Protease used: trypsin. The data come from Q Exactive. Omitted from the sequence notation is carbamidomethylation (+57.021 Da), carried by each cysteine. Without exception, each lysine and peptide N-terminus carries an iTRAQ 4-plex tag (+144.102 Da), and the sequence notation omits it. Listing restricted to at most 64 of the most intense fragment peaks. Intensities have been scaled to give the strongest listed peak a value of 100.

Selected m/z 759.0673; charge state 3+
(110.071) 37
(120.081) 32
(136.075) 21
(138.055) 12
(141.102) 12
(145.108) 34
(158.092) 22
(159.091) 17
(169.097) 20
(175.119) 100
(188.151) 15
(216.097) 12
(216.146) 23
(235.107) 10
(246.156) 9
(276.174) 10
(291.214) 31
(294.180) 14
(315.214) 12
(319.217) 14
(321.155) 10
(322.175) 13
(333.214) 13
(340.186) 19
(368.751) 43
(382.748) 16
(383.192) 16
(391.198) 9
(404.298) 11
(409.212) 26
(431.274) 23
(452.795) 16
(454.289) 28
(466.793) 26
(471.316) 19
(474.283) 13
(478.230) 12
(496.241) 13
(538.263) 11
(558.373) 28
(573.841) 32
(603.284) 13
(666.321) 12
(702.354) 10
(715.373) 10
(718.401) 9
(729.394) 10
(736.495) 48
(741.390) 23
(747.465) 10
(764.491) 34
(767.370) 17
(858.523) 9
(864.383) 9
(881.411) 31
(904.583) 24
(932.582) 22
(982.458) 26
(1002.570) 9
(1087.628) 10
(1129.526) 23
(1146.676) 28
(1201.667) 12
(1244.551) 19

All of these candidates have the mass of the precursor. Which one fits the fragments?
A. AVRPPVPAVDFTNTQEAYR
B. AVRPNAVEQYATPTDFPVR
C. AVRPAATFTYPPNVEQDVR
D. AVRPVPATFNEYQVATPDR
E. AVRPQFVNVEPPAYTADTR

Candidate A.

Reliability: confident
Assignments: F immonium at 120.081, Y immonium at 136.075, internal PA-CO at 141.102, tag ion at 145.108, y1-NH3 at 158.092, internal PA at 169.097, y1 at 175.119, a1 at 188.151, internal TN at 216.097, b1 at 216.146, internal AY at 235.107, b4-NH3²⁺ at 276.174, internal PPV at 294.180, b2 at 315.214, y2-NH3 at 321.155, b5²⁺ at 333.214, b6²⁺ at 382.748, internal PAVD at 383.192, b7²⁺ at 431.274, b3-NH3 at 454.289, b8²⁺ at 466.793, b3 at 471.316, y4 at 538.263, b10²⁺ at 573.841, y5 at 666.321, a6 at 736.495, b6-NH3 at 747.465, b6 at 764.491, y6 at 767.370, y7-NH3 at 864.383, y7 at 881.411, a8 at 904.583, b8 at 932.582, y8 at 982.458, y9 at 1129.526, b10 at 1146.676, y10 at 1244.551